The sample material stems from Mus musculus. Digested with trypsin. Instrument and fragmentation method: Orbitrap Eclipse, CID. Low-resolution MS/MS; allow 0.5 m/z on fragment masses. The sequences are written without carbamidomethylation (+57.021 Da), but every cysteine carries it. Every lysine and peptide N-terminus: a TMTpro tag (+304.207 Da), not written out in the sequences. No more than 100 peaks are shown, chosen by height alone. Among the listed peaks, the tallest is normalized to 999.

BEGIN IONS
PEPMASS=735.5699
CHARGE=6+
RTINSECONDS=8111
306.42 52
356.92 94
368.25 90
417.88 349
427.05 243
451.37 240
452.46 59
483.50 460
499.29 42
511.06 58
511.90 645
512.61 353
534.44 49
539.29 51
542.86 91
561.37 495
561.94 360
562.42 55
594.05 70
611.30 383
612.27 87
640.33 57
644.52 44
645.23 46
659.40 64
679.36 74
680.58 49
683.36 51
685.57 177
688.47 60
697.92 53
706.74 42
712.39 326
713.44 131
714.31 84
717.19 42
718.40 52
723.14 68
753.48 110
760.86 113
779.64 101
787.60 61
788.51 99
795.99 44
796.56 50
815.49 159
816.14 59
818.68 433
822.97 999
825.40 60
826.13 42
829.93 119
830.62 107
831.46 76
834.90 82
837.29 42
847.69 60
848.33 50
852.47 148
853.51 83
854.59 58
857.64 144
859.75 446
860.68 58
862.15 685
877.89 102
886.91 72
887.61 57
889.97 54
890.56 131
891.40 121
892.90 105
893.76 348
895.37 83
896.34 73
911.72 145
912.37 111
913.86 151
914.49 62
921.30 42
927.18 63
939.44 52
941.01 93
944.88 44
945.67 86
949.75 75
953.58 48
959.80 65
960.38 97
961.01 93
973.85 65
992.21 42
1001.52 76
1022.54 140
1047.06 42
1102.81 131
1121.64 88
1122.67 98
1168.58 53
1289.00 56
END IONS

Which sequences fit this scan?
AYLTVLGVPEKPQISGFSSPVMEGDLMQLTCK (confidence 99%)

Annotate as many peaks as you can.
y3(2+) at 356.92, y1 at 451.37, y1 13C at 452.46, b6(2+) at 483.50, b7(2+) at 511.90, b2 at 539.29, y6(2+) at 542.86, b8(2+) at 561.37, y2 at 611.30, y2 13C at 612.27, y9(2+) at 685.57, y3 at 712.39, y3 13C at 713.44, b4 at 753.48, y11(2+) at 815.49, y4 at 825.40, b5 at 852.47, b5 13C at 853.51, b11(2+) at 890.56, y5 at 953.58, b7 at 1022.54, y17(2+) at 1102.81, b8 at 1121.64, b16-18(2+) at 1122.67

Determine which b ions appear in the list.
b2, b4, b5, b6, b7, b8 and b11.

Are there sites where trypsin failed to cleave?
No missed sites.

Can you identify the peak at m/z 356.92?
For m/z 356.92, the assignment is y3(2+): the last 3 residues (TCK), charge 2+.

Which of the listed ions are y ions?
y1, y2, y3, y4, y5, y6, y9, y11 and y17.